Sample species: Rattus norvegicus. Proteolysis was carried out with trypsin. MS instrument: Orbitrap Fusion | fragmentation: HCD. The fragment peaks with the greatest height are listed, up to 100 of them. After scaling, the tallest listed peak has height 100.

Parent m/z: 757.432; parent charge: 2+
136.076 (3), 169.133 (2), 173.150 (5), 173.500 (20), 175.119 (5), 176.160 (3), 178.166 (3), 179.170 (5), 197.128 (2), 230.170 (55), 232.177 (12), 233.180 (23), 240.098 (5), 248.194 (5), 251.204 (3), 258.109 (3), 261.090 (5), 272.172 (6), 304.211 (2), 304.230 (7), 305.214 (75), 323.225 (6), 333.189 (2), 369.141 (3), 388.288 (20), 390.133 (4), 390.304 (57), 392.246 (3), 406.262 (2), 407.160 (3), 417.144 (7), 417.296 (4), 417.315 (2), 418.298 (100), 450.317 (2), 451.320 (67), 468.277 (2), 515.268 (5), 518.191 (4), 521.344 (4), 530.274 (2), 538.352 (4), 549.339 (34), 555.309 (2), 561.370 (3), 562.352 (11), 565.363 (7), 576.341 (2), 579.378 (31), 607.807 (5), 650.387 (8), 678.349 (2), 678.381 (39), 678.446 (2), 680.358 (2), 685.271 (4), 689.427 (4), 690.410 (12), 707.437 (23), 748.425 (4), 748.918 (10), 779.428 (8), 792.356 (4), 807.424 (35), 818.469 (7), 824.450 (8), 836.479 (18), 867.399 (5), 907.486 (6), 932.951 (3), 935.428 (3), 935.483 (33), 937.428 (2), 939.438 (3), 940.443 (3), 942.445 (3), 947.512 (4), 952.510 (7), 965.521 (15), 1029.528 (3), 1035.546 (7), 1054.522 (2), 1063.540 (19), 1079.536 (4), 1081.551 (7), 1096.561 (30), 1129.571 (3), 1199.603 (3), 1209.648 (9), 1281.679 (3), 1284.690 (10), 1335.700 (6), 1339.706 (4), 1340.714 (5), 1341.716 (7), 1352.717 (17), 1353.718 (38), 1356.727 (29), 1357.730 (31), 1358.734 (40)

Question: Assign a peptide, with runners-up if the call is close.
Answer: [TMTpro]-IMEEQQK[TMTpro] (prob. 99%)

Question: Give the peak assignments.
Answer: 240.10: internal EQ-H2O, 258.11: internal EQ, 261.09: internal ME, 305.21: tag ion, 390.13: internal MEE, 390.30: a1, 418.30: b1, 451.32: y1, 518.19: internal MEEQ, 521.34: a2, 549.34: b2, 561.37: y2-H2O, 562.35: y2-NH3, 579.38: y2, 650.39: a3, 678.38: b3, 689.43: y3-H2O, 690.41: y3-NH3, 707.44: y3, 748.43: prec-H2O^2, 748.92: prec-NH3^2, 779.43: a4, 807.42: b4, 818.47: y4-H2O, 836.48: y4, 907.49: a5, 935.48: b5, 947.51: y5-H2O, 965.52: y5, 1035.55: a6, 1063.54: b6, 1079.54: y6-NH3, 1096.56: y6